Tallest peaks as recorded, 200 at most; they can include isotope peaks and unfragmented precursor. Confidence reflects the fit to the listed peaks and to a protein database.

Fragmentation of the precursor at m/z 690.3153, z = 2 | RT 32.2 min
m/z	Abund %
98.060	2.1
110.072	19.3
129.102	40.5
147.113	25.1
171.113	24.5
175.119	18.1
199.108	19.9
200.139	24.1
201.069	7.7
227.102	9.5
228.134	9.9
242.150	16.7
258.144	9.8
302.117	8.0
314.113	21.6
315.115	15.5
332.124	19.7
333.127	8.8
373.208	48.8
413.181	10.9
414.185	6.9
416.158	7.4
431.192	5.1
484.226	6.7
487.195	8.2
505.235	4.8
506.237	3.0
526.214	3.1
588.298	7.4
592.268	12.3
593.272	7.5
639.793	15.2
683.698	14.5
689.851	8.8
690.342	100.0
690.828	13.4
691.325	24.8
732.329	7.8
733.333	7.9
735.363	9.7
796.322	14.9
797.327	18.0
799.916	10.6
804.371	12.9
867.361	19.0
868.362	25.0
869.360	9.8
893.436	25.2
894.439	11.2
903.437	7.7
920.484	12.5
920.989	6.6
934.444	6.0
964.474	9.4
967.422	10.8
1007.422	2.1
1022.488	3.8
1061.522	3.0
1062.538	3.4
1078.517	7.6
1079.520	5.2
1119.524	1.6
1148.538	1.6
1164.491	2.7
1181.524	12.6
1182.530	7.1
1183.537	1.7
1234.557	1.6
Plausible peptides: {"TPCNAGTFSQPEK": "99%"}
Calculated mass: 1378.6187 Da
Precursor error: -1.9 ppm
Matched intensity: 37%
Protein's organism: Mus musculus
Residues the ladder does not order: G6-T7, S9-Q10, P11-E12
Identified fragments: y(1)+ 147.113; y(3)+ 373.208; y(5)+ 588.298; y(6)+ 735.363; y(8)+ 893.436; y(9)+ 964.474; y(10)+ 1078.517; y(11)+ 1181.524; y(12)++ 639.793; b(2)+ 199.108; b(3)+ 302.117; b(4)+ 416.158; b(5)+ 487.195; b(10)+ 1007.422; y(1)-H2O+ 129.102; y(2)-H2O+ 258.144; y(11)-NH3+ 1164.491; a(2)+ 171.113; int PCN 315.115; y(8)+ iso1 894.439; y(10)+ iso1 1079.520; y(11)+ iso1 1182.530; y(11)+ iso2 1183.537

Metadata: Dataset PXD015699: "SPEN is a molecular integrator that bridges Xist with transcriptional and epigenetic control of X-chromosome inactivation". In terms of species, the sample is from Mus musculus. Conditions of this sample: material: nuclear extract; extract: GFP-trap immunoprecipitate. The digesting enzyme was trypsin. Which instrument and fragmentation? Q Exactive HF-X and HCD.